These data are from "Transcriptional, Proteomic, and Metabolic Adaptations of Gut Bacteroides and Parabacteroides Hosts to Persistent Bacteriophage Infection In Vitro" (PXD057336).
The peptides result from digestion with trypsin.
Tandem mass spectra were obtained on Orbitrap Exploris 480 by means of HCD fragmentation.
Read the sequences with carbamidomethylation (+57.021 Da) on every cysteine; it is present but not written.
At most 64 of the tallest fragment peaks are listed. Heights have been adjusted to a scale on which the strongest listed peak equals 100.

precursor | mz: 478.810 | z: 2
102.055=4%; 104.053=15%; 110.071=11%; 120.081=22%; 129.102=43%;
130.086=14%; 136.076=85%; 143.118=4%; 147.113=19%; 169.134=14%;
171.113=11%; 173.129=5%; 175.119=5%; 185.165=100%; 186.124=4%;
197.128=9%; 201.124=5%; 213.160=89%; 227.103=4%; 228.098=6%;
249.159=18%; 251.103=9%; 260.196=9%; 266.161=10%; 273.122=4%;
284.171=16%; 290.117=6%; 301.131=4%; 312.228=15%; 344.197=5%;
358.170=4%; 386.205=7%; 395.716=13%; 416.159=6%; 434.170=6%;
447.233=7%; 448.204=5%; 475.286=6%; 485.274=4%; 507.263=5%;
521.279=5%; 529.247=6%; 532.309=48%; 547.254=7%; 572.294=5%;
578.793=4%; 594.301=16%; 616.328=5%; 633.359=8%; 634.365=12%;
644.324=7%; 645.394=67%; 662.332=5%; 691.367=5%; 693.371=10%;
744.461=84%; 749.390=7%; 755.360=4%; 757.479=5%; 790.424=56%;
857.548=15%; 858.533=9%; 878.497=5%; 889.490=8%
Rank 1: VLVLGSGALK, likely; else VIVLGSGALK, unlikely
I/L variants: identical fragment masses.
Annotation, assuming the first: 129.10 is y1-18; 130.09 is y1-17; 147.11 is y1; 185.17 is a2; 213.16 is b2; 260.20 is y2; 312.23 is b3; 475.29 is y5; 532.31 is y6; 645.39 is y7; 744.46 is y8; 857.55 is y9
Probable second peptide in the scan: IGSTGMVPVFYHK, 3+, precursor 479.25. Ions: 171.11 is b2; 284.17 is y2; 447.23 is y3; 547.25 is b6; 594.30 is y4; 693.37 is y5; 790.42 is y6; 889.49 is y7